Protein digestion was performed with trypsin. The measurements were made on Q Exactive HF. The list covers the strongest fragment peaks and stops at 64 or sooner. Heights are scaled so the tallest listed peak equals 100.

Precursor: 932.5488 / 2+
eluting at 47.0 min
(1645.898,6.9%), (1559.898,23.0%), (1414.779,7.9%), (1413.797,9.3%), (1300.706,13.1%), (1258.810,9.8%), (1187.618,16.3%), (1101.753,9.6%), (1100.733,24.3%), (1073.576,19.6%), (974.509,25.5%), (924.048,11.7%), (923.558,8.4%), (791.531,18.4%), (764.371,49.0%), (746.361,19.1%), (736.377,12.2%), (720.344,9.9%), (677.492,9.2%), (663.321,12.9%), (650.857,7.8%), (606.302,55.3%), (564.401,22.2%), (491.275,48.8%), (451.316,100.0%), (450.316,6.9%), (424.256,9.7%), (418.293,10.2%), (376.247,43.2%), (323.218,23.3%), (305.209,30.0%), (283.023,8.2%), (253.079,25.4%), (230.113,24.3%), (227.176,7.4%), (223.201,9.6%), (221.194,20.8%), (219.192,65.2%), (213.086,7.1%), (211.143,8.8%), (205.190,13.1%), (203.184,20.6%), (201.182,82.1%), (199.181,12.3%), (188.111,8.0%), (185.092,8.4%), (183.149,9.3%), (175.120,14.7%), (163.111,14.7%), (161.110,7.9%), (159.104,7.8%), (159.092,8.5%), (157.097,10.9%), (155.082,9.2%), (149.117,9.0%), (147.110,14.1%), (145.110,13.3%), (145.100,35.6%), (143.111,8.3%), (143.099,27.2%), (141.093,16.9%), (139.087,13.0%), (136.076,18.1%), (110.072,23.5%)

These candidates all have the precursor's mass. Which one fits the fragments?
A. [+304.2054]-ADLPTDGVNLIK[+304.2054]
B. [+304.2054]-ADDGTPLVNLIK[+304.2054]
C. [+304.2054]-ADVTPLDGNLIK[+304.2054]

B, i.e. [+304.2054]-ADDGTPLVNLIK[+304.2054].

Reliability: 0.99
Matched peaks:
y1: 451.316
y2: 564.401
y3: 677.492
y4: 791.531
y7: 1100.733
y9: 1258.810
b1: 376.247
b2: 491.275
b3: 606.302
b4: 663.321
b5: 764.371
b7: 974.509
b8: 1073.576
b9: 1187.618
b10: 1300.706
b11: 1413.797
b5-H2O: 746.361
a5: 736.377
prec-H2O^2: 923.558
prec-NH3^2: 924.048
int(PL-CO): 183.149
int(LI-CO): 199.181
int(PL): 211.143
int(LI): 227.176
int(PLVN): 424.256